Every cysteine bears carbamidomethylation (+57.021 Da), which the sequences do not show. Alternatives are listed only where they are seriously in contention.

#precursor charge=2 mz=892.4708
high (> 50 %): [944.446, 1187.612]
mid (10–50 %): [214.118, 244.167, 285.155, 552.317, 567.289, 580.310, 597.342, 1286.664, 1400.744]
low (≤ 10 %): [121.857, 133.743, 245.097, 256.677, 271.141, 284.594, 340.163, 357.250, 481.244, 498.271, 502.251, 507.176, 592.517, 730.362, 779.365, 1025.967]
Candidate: GLNVNVPGGQQVYVDPK
Conf.: fairly high
Other candidates: none close
Chemical formula: C79H126N22O25
Theoretical neutral mass: 1782.9264 Da
Mass error: +0.3 ppm
Share of listed intensity explained: 59%
Protein match: DNA, SC005 (AO090005000897, Q2URB2)
Protein's organism: Aspergillus oryzae
Measured neutral mass: 1782.927 Da
Specificity: one end was not made by the enzyme
Residues whose order the peaks leave open: G1-N3, P7-D15, P16-K17
Identified fragments:
ion	m/z
y2	244.167
y11	1187.612
y12	1286.664
y13	1400.744
b3	285.155
b5	498.271
b6	597.342
b5-NH3	481.244
b6-NH3	580.310
internal NV	214.118
internal PGGQ	340.163
internal PGGQQV	567.289

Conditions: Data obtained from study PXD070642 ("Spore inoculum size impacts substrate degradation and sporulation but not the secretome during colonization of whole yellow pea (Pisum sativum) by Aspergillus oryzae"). The study covers Lathyrus oleraceus and Aspergillus oryzae RIB40. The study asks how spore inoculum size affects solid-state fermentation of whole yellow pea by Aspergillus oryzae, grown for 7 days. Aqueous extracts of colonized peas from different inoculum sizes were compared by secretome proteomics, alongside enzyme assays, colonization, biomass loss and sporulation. Experimental condition: material: aqueous extract of colonized pea; time: 7 days; medium: whole yellow pea (solid-state fermentation). Digestion protease: trypsin. MS instrument: Orbitrap Exploris 480.